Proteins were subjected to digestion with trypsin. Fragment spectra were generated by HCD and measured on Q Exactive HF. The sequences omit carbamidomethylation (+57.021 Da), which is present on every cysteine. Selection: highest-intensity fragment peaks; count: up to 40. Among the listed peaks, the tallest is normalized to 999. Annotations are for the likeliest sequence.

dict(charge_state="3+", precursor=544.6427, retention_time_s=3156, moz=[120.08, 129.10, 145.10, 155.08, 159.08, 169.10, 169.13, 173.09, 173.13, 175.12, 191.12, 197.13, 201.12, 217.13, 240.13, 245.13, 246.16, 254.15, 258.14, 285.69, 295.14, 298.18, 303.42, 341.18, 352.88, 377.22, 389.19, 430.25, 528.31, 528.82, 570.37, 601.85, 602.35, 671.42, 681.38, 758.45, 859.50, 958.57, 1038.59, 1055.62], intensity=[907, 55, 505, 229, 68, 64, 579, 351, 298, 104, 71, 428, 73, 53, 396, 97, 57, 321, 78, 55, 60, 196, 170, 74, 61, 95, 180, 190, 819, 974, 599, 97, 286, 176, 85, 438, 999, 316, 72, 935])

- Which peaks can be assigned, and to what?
  y1 = 175.12, y2 = 246.16, y5 = 570.37, y5^2 = 285.69, y6 = 671.42, y7 = 758.45, y8 = 859.50, y8^2 = 430.25, y9 = 958.57, y10 = 1055.62, y10^2 = 528.31, y11^2 = 601.85, b2 = 173.09, y10-NH3 = 1038.59, b2-H2O = 155.08, b3-H2O = 254.15, b4-H2O = 341.18, a2 = 145.10, int SA = 159.08, int PV-CO = 169.13, int TV-CO = 173.13, int PV = 197.13, int TV = 201.12, int FP-CO = 217.13, int VSA-H2O = 240.13, int FP = 245.13, int VSA = 258.14, int PVT = 298.18, immonium F = 120.08, y10^2 M+1 = 528.82

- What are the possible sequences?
  ATVSAFPVTSTPVKAR - 99%

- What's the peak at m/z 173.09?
  m/z 173.09 is due to b2, that is, the first 2 residues (AT), charge 1+.

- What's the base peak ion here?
  m/z 859.50 is labelled y8, which refers to the last 8 residues (TSTPVKAR), charge 1+.

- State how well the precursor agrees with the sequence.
  Theoretical m/z 544.6420; mass error +1.2 ppm.